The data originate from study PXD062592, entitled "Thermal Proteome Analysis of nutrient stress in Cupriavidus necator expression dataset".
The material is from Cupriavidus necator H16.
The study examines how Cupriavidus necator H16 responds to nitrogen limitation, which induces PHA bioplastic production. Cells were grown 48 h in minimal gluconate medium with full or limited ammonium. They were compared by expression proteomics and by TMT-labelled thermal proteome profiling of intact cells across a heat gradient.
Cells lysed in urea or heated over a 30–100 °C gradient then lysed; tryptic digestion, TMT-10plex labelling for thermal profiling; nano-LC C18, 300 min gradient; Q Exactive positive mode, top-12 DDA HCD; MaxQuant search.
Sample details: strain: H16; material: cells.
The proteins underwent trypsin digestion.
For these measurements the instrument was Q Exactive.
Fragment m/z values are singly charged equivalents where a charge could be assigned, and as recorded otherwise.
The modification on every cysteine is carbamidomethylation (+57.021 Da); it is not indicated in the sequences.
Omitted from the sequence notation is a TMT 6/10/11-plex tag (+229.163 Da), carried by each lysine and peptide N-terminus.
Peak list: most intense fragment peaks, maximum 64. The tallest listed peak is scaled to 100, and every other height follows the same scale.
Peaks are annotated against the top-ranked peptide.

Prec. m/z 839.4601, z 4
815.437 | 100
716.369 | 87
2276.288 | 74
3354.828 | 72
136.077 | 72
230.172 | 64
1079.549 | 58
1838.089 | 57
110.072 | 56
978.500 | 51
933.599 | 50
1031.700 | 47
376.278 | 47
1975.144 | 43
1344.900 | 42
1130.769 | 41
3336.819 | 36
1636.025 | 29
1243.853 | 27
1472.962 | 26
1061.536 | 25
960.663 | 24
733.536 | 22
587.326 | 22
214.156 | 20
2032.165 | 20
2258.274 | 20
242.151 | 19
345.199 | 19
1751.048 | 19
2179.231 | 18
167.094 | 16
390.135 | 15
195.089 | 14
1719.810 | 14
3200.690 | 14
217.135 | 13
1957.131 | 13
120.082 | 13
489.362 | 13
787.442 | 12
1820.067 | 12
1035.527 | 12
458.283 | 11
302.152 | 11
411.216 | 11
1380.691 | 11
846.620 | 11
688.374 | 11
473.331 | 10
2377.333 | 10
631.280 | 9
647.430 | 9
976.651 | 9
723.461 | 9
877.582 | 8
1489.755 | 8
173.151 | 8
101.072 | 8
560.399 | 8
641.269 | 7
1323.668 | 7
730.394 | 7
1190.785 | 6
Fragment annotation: y1 376.278, y2 733.536, y3 846.620, y4 960.663, y5 1031.700, y6 1130.769, y7 1243.853, y8 1344.900, y9 1472.962, y10 1636.025, y11 1751.048, y12 1838.089, y13 1975.144, y14 2032.165, y15 2179.231, y16 2276.288, y17 2377.333, b1 345.199, b2 458.283, b3 587.326, b4 716.369, b5 815.437, b6 978.500, b7 1079.549, b9 1323.668, b10 1380.691, b13 1719.810, y12-H2O 1820.067, y13-H2O 1957.131, y16-H2O 2258.274, b7-H2O 1061.536, a4 688.374, a5 787.442, precursor 3354.828, int GH-CO 167.094, int GH 195.089, int PFG 302.152, int PFGHSD 641.269, immonium Q 101.072, immonium H 110.072, immonium F 120.082, immonium Y 136.077, tag ion 230.172
Possible sequences:
* DIEEVYTPFGHSDYQTIVANIKK | confident
Modifications: only the fixed ones
Matched intensity: 82%
Bonds covered: 22 of 22